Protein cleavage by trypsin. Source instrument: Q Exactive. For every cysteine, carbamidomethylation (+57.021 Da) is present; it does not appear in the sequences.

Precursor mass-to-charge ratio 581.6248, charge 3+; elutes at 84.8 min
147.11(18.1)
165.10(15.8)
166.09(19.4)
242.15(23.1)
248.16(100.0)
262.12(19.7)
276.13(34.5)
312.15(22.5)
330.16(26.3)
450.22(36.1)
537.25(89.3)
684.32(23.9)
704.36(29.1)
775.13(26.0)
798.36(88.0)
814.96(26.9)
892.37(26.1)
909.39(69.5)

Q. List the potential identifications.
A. FQLDTVLQNFSSDTK
Confidence: near certain
Competing matches: nothing close

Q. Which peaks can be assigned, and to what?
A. {"147.11": "y1", "242.15": "internal QL", "248.16": "y2", "262.12": "internal NF", "276.13": "b2", "312.15": "internal LDT-H2O", "330.16": "internal LDT", "450.22": "y4", "537.25": "y5", "684.32": "y6", "704.36": "b6", "798.36": "y7", "909.39": "y8-NH3"}